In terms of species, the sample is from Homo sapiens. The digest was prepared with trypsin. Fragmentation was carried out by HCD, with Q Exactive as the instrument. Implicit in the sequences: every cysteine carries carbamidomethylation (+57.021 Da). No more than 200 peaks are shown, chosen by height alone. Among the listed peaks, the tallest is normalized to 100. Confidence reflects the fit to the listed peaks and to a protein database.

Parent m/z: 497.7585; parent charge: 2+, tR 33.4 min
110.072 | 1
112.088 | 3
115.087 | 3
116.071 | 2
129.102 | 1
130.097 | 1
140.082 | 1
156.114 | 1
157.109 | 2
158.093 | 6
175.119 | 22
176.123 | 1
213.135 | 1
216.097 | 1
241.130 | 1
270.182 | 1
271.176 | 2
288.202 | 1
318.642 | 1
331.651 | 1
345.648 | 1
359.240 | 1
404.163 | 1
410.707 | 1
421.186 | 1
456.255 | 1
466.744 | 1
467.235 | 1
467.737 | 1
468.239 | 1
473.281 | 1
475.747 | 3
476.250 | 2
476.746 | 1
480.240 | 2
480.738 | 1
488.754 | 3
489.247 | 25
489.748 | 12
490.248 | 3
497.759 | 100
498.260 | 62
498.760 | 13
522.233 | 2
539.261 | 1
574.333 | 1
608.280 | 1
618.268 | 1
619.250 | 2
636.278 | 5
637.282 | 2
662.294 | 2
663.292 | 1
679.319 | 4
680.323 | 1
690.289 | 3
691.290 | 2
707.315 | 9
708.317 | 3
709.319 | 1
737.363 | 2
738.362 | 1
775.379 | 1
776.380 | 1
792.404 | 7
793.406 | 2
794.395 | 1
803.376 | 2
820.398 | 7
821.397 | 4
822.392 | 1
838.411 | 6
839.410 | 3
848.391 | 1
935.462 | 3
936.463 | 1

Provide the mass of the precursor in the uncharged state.
Using (m/z − 1.00728) × 2, the mass is 993.502 Da.

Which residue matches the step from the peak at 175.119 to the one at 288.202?
Gap of 113.083 observed, consistent with residue mass 113.084 for leucine or isoleucine (L/I).

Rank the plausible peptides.
RTM[+31.9898]TNALR [probable]

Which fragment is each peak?
497.759 (parent^2); 498.260 (parent^2 M+1); 489.247 (parent-NH3^2); 175.119 (y1); 498.760 (parent^2 M+2); 489.748 (parent-NH3^2 M+1); 707.315 (b6); 820.398 (b7); 792.404 (a7); 838.411 (y7); 158.093 (y1-NH3); 636.278 (b5); 679.319 (a6); 821.397 (b7 M+1); 690.289 (b6-NH3); 490.248 (parent-NH3^2 M+2); 488.754 (parent-H2O^2); 708.317 (b6 M+1); 839.410 (y7 M+1); 112.088 (immonium R-NH3); 793.406 (a7 M+1); 737.363 (y6); 157.109 (y1-H2O); 271.176 (y2-NH3); 637.282 (b5 M+1); 803.376 (b7-NH3); 619.250 (b5-NH3); 691.290 (b6-NH3 M+1); 522.233 (b4); 680.323 (a6 M+1); 421.186 (b3); 176.123 (y1 M+1); 473.281 (y4); 574.333 (y5); 288.202 (y2); 608.280 (a5); 709.319 (b6 M+2); 738.362 (y6 M+1); 618.268 (b5-H2O); 345.648 (b6-NH3^2); 456.255 (y4-NH3); 318.642 (b5^2); 404.163 (b3-NH3); 359.240 (y3); 241.130 (b2-NH3); 216.097 (internal TN); 410.707 (b7^2)

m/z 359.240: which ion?
The peak at m/z 359.240 is the ion y3, which here means the last 3 residues (ALR), charge 1+.

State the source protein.
26S proteasome non-ATPase regulatory subunit 3 (PSMD3, O43242), residues 307 to 314.